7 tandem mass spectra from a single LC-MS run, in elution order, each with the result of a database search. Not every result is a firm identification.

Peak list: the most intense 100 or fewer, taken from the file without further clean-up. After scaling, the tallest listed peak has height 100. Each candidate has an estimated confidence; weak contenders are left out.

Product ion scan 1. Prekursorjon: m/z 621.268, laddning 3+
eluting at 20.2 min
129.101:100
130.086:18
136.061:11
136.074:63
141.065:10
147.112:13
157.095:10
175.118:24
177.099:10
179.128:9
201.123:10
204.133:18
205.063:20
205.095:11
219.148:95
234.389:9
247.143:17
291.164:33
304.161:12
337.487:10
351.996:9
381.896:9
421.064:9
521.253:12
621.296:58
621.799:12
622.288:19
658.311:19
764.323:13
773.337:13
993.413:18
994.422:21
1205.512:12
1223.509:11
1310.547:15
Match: VFGM(ox)TSTEGYDHTE(cam)SK (prob. 40%)
Explained peaks:
129.101: y1-H2O
130.086: y1-NH3
136.074: Y immonium
147.112: y1
177.099: int. FG-CO
205.063: int. GM(ox)
205.095: int. FG
219.148: a2
247.143: b2
304.161: b3
521.253: y4
658.311: y5
773.337: y6
993.413: y8
994.422: y8 iso1
1223.509: y10
1310.547: y11

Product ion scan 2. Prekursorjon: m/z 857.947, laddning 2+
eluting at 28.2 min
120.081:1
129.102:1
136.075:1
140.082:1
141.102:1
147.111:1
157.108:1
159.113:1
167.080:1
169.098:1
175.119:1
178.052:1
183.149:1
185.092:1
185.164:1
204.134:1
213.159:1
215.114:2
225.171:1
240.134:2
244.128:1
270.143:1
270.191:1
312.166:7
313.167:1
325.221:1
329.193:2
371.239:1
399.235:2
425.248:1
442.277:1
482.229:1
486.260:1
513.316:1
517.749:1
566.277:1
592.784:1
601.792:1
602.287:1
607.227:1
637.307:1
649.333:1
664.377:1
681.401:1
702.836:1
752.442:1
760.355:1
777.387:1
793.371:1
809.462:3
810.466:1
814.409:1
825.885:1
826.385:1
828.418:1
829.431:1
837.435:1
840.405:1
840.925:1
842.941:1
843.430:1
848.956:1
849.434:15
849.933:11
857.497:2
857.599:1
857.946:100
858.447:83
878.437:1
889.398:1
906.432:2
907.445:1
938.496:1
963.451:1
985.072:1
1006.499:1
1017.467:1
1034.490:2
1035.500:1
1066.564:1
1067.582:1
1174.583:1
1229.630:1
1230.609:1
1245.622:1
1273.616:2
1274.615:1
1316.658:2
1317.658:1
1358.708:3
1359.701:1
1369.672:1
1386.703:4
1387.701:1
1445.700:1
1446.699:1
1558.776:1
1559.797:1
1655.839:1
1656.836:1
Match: no reliable match

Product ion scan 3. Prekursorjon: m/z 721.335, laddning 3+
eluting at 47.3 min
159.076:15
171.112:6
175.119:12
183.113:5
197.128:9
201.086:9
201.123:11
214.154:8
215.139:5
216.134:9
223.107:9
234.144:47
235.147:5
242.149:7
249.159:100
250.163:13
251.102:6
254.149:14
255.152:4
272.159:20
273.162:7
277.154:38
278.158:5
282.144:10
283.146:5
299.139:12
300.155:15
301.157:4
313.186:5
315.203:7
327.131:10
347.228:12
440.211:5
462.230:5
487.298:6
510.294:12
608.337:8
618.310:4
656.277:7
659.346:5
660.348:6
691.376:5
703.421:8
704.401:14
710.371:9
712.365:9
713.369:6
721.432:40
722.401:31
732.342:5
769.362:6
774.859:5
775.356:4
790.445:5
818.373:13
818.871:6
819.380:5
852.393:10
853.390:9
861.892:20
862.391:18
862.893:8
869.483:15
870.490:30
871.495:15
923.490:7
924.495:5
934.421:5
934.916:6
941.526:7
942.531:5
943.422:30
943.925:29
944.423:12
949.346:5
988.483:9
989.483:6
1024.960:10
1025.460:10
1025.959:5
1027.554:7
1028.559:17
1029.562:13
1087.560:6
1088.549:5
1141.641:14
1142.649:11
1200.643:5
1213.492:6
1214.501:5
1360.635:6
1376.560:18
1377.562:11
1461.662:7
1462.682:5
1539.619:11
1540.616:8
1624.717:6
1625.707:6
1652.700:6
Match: IYYSSSTGNTEQVAEYISK with a sodium ion in place of a proton (+21.982 Da); the site is not settled (prob. 90%)
From protein: Flavodoxin-like domain-containing protein (PTTT1_LOCUS35102, A0A8J9X989) | Taxon: Phaeodactylum tricornutum
Explained peaks:
216.134: y2-H2O
234.144: y2
235.147: y2 iso1
249.159: a2
250.163: a2 iso1
277.154: b2
278.158: b2 iso1
282.144: int. VAE-H2O
283.146: int. VAE-H2O iso1
300.155: int. VAE
301.157: int. VAE iso1
347.228: y3
440.211: b3
510.294: y4
710.371: y6
774.859: y14(2+)
775.356: y14(2+) iso1
818.373: y15(2+)
818.871: y15(2+) iso1
861.892: y16(2+)
862.391: y16(2+) iso1
862.893: y16(2+) iso2
934.421: y17-H2O(2+)
934.916: y17-H2O(2+) iso1
943.422: y17(2+)
943.925: y17(2+) iso1
944.423: y17(2+) iso2
1024.960: y18(2+)
1025.460: y18(2+) iso1
1025.959: y18(2+) iso2
1360.635: y12
1652.700: b15

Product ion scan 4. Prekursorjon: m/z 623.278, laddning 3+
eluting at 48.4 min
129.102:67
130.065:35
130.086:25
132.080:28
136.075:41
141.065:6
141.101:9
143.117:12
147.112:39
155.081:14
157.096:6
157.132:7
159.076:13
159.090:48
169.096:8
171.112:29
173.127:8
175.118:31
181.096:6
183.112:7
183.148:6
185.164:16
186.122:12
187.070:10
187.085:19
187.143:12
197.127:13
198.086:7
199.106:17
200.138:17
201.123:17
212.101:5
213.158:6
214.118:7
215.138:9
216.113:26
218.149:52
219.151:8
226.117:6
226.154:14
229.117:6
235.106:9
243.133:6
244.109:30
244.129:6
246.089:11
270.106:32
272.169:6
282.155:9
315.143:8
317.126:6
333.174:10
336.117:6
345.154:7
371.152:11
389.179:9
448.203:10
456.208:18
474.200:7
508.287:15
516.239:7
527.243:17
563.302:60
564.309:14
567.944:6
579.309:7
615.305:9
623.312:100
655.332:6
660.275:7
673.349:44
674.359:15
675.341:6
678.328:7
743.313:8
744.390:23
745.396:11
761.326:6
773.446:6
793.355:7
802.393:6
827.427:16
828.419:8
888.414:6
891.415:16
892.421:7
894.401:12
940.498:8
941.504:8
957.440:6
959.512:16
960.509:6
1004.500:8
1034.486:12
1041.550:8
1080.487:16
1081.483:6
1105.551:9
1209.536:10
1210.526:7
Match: GWAMNVEWTDDPH(cam)PR (prob. 75%)
Explained peaks:
159.090: W immonium
175.118: y1
216.113: a2
244.109: b2
272.169: y2
282.155: y4(2+)
315.143: b3
563.302: y4
564.309: y4 iso1
678.328: y5
793.355: y6
894.401: y7
1080.487: y8
1081.483: y8 iso1

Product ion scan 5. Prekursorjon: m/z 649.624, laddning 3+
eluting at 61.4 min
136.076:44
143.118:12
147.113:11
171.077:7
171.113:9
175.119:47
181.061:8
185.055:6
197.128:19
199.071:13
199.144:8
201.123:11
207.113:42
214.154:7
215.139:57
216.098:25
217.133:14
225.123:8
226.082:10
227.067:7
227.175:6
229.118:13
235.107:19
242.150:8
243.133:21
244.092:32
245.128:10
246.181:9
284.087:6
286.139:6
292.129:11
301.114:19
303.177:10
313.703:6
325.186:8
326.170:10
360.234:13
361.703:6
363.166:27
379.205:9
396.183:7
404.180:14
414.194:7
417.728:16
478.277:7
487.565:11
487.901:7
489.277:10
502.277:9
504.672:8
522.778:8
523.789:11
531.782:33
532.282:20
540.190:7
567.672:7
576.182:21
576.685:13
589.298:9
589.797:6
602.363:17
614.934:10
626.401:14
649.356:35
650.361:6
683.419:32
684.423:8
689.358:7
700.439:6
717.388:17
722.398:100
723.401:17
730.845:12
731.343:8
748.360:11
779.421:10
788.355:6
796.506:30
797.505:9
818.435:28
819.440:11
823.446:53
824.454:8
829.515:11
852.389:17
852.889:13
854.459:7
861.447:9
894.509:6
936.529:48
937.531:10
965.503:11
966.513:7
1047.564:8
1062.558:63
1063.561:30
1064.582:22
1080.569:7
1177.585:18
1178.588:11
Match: NEGADYFNSDIGPQILR with a calcium ion in place of two protons (+37.947 Da) (unlocalised) (prob. 90%)
From protein: Ribulose bisphosphate carboxylase large chain (rbcL, Q9TK52) | Taxon: Phaeodactylum tricornutum
Explained peaks:
136.076: Y immonium
175.119: y1
216.098: a2
226.082: b2-H2O
227.067: b2-NH3
244.092: b2
284.087: b3-NH3
301.114: b3
313.703: y5(2+)
626.401: y5
683.419: y6
684.423: y6 iso1
730.845: y12(2+)
731.343: y12(2+) iso1
788.355: y13(2+)
796.506: y7
797.505: y7 iso1
852.389: y15(2+)
852.889: y15(2+) iso1

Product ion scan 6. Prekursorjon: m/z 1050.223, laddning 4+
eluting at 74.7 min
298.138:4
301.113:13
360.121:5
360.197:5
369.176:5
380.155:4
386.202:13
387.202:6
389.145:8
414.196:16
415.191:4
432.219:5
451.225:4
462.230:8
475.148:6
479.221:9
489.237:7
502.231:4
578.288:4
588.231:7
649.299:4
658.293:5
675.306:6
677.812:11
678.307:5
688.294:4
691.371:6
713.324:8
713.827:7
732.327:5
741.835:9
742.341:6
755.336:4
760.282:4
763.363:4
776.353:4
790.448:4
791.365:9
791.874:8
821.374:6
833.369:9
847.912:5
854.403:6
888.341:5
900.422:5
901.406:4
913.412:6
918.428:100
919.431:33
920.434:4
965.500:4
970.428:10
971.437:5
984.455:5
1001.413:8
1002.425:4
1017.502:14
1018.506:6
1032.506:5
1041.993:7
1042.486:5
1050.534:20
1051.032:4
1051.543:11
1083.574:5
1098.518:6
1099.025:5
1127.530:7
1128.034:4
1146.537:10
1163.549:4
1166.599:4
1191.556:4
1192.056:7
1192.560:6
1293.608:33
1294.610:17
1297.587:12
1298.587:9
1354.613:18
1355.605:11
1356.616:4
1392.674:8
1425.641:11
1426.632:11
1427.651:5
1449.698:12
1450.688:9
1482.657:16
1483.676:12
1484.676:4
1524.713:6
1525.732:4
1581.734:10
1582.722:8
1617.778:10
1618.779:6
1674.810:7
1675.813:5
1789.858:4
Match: AGGDLPM(ox)DDIGDATNEEVEGLDC(cam)LIVGAPTWHTGAD(cam)EQR (prob. 50%); else AGGDLPM(ox)DDIGDATNEEVEGLDC(cam)LIVGAPTWHTGADE(cam)QR (prob. 10%); else AGGDLPM(ox)DDIGDATNEEVEGLDC(cam)LIVGAPTWH(cam)TGADEQR (prob. 5%)
Explained peaks (best match):
301.113: b4
360.121: int. PM(ox)D
386.202: a5
387.202: int. C(cam)LI
389.145: int. LDC(cam)
414.196: b5
415.191: y3-NH3
432.219: y3
475.148: int. PM(ox)DD
502.231: int. LDC(cam)L
588.231: int. PM(ox)DDI
658.293: b7
675.306: y5
677.812: y11(2+)
713.324: y12(2+)
713.827: y12(2+) iso1
732.327: y6
741.835: y13(2+)
742.341: y13(2+) iso1
791.365: y14(2+)
791.874: y14(2+) iso1
833.369: y7
847.912: y15(2+)
888.341: b9
970.428: y8
971.437: y8 iso1
984.455: y17(2+)
1001.413: b10
1002.425: b10 iso1
1041.993: y18(2+)
1042.486: y18(2+) iso1
1098.518: y19(2+)
1099.025: y19(2+) iso1
1191.556: y21(2+)
1192.056: y21(2+) iso1
1192.560: y21(2+) iso2
1354.613: y11
1355.605: y11 iso1
1356.616: y11 iso2
1425.641: y12
1426.632: y12 iso1
1482.657: y13
1581.734: y14
1789.858: y16-H2O

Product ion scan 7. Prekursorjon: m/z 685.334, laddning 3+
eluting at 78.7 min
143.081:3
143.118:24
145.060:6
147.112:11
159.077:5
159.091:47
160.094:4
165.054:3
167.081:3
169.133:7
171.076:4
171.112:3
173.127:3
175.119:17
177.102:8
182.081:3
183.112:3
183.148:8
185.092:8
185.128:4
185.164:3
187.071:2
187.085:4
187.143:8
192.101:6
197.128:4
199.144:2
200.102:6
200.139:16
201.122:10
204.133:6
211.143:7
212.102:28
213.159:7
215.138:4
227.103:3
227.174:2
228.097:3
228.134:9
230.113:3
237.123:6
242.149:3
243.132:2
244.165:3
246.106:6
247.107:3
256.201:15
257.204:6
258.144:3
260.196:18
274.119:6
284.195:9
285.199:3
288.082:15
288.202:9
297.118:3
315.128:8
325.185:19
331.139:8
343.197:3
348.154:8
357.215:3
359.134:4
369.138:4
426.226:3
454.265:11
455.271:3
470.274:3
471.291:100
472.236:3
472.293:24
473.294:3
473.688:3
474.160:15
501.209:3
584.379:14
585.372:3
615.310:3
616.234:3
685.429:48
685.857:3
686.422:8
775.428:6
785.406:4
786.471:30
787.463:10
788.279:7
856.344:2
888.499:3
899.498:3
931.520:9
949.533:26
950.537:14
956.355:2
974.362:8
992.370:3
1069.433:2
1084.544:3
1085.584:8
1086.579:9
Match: SGTSWDD(cam)WLYTTLPNLK (prob. 65%); else SGTSWD(cam)DWLYTTLPNLK (prob. 10%)
Explained peaks (best match):
145.060: b2
147.112: y1
159.077: int. GT
159.091: W immonium
160.094: W immonium iso1
183.148: int. LP-CO
187.143: int. TL-CO
197.128: int. TL-H2O
200.139: int. NL-CO
211.143: int. LP
212.102: int. PN
215.138: int. TL
228.097: b3-H2O
228.134: int. NL
246.106: b3
260.196: y2
274.119: int. SW
288.082: int. DD(cam)
315.128: b4-H2O
325.185: int. LPN
331.139: int. D(cam)W-CO
357.215: y3-NH3
359.134: int. D(cam)W
454.265: y4-NH3
455.271: y4-NH3 iso1
471.291: y4
472.293: y4 iso1
473.294: y4 iso2
474.160: int. WDD(cam)
501.209: b5-H2O
584.379: y5
616.234: b6-H2O
786.471: y7
788.279: b7-H2O
931.520: y8-H2O
949.533: y8
950.537: y8 iso1
974.362: b8-H2O
992.370: b8

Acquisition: The sample was sourced from Phaeodactylum tricornutum. The study follows the in vivo localisation of fluorescently tagged iron starvation induced proteins in the diatom Phaeodactylum tricornutum under different iron sources and iron status. A global proteomic analysis compared iron-deficient cells with iron-deficient cells exposed to the siderophore-analogue gallium-desferrichrome (Ga(III)-DFCH) to identify cellular responses to siderophores. The digestion used trypsin. Acquisition instrument: Q Exactive Plus.